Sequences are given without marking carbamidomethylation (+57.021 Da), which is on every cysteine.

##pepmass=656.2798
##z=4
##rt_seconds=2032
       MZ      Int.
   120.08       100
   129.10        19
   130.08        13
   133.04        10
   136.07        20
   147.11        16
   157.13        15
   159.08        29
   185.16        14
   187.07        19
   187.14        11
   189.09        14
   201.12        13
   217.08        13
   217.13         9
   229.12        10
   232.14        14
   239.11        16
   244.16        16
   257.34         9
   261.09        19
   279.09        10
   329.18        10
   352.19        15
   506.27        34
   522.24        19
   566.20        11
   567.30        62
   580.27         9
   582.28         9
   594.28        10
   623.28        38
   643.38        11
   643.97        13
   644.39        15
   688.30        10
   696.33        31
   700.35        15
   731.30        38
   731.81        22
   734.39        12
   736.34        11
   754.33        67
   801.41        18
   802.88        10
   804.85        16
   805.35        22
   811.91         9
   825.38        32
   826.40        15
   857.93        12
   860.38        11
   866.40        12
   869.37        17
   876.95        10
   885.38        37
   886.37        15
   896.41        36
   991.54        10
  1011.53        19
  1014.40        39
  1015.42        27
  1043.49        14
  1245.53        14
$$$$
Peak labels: 232.14 y2, 567.30 y5, 696.33 y6, 825.38 y7, 896.41 y8, 1043.49 y9, 522.24 y9 2+, 1245.53 y11, 623.28 y11 2+, 731.30 y13 2+, 804.85 y14 2+, 869.37 y15 2+, 239.11 b2, 352.19 b3, 754.33 b7, 885.38 b8, 1014.40 b9, 860.38 y15-H2O 2+, 736.34 b7-H2O, 261.09 int(EM), 120.08 Imm-F, 805.35 y14 2+ isotope
Matches: {"THLGSEEMEFSESDFAEEPTHGR": "firm, 99%"}
Modified residues: none; Mass error: -2.9 ppm; Bond coverage: 13 of 22; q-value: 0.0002; Measured neutral mass: 2621.090 Da; Order taken from the database: T1-H2, G4-E7, S11-E12, S13-D14, P19-H21, G22-R23

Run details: The digesting enzyme was trypsin. The measurements used Orbitrap Exploris 480 as the mass spectrometer and HCD for fragmentation.